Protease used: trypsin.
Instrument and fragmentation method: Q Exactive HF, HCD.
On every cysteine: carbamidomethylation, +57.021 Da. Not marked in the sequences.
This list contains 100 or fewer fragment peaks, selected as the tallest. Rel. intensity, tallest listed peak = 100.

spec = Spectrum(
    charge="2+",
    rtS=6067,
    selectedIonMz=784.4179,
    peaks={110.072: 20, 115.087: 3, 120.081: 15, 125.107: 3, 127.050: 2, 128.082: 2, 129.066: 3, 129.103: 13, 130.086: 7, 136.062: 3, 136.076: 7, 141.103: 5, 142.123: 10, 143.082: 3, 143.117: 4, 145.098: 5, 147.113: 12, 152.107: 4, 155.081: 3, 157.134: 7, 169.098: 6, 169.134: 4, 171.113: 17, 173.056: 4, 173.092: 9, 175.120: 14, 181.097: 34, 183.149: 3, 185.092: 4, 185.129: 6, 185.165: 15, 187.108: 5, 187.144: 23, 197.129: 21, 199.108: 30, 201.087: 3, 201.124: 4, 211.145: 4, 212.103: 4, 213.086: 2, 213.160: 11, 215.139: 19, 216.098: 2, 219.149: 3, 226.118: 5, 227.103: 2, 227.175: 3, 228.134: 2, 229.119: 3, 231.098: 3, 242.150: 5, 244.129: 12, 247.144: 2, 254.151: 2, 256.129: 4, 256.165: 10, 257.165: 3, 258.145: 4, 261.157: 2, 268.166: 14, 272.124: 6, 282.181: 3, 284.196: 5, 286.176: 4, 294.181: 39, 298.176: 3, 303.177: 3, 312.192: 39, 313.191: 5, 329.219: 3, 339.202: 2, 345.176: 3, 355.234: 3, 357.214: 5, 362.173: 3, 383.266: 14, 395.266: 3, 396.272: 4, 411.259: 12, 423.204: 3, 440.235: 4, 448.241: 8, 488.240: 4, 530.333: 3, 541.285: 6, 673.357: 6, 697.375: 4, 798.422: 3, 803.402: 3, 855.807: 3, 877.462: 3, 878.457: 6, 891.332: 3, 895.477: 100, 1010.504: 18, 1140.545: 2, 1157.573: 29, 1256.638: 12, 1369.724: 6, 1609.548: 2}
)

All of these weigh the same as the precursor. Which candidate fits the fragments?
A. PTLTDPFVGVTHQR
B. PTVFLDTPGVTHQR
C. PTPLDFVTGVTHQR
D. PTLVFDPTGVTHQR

PTLVFDPTGVTHQR, choice D. Matched b and y ions stand at 9 for A, 12 for B, 8 for C and 16 for D.

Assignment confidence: 0.99
Fragment matches: 895.48 y8 | 294.18 b3-H2O | 312.19 b3 | 181.10 b2-H2O | 199.11 b2 | 1157.57 y10 | 187.14 internal TL-CO | 197.13 internal TL-H2O | 110.07 imm(H) | 215.14 internal TL | 1010.50 y9 | 171.11 a2 | 185.17 internal LV-CO | 120.08 imm(F) | 383.27 a4 | 175.12 y1 | 411.26 b4 | 1256.64 y11 | 213.16 internal LV | 448.24 y8^2 | 878.46 y8-NH3 | 1369.72 y12 | 541.29 y4 | 673.36 b6 | 284.20 a3 | 201.12 internal VT | 697.38 y6 | 185.09 internal DP-CO | 440.24 y3 | 258.15 internal TGV | 256.13 internal PTG | 798.42 y7 | 362.17 internal VFD | 303.18 y2 | 219.15 internal VF-CO | 877.46 y8-H2O | 1140.55 y10-NH3 | 213.09 internal DP | 247.14 internal VF